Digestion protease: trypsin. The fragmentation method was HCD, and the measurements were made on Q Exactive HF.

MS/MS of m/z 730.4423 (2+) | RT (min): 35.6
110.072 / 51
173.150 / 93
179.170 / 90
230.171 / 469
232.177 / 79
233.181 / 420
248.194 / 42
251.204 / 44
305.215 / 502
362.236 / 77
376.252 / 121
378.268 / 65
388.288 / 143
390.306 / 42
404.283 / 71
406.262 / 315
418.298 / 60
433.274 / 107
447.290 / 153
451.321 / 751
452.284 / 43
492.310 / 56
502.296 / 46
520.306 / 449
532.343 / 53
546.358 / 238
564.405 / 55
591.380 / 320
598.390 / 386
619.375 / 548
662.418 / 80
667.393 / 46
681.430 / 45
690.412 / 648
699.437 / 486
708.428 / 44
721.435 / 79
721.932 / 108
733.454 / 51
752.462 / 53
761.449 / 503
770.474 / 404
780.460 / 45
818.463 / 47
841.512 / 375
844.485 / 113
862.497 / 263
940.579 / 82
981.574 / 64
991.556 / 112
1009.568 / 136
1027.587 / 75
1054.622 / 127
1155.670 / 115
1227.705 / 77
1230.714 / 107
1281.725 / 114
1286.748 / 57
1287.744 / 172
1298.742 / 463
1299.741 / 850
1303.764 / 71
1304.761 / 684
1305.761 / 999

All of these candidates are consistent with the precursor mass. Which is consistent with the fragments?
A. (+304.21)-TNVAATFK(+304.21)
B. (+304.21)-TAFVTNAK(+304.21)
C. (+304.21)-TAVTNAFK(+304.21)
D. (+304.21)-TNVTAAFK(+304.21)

Answer: A ((+304.21)-TNVAATFK(+304.21)). The b and y ion matches total 14 for A, 4 for B, 6 for C and 10 for D.

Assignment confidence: confident
Fragment assignments: 451.321 [y1], 598.390 [y2], 699.437 [y3], 770.474 [y4], 841.512 [y5], 940.579 [y6], 1054.622 [y7], 406.262 [b1], 520.306 [b2], 619.375 [b3], 690.412 [b4], 761.449 [b5], 862.497 [b6], 1009.568 [b7], 681.430 [y3-18], 752.462 [y4-18], 502.296 [b2-18], 844.485 [b6-18], 991.556 [b7-18], 378.268 [a1], 492.310 [a2], 591.380 [a3], 662.418 [a4], 733.454 [a5], 981.574 [a7], 721.435 [precursor-18^2], 721.932 [precursor-17^2], 305.215 [tag ion]